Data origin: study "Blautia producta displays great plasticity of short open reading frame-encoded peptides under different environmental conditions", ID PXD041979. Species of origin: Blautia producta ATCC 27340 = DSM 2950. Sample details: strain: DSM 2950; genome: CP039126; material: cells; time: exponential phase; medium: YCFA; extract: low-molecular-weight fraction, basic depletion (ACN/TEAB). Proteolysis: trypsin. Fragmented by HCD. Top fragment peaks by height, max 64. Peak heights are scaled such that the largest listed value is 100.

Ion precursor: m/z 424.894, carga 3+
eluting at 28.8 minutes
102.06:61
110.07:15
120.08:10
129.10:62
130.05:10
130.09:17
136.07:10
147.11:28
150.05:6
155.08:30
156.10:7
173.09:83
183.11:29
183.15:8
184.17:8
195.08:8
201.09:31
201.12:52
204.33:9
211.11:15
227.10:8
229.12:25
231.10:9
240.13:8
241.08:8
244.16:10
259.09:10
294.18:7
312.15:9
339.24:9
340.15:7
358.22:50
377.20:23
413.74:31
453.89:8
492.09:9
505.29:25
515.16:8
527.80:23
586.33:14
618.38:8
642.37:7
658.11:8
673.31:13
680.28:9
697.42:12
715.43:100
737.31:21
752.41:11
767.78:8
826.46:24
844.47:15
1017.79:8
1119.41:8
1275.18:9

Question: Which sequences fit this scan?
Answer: AEEVEPLKTEK (confidence 99%)

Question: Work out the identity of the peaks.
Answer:
147.11  y1
377.20  y3
505.29  y4
618.38  y5
715.43  y6
358.22  y6^2+
844.47  y7
201.09  b2
129.10  y1-H2O
130.09  y1-NH3
697.42  y6-H2O
826.46  y7-H2O
413.74  y7-H2O^2+
527.80  y9-H2O^2+
173.09  a2
201.12  EV-CO internal
211.11  EV-H2O internal
227.10  EP internal
229.12  EV internal
231.10  TE internal
241.08  EE-H2O internal
259.09  EE internal
339.24  PLK internal
102.06  E immonium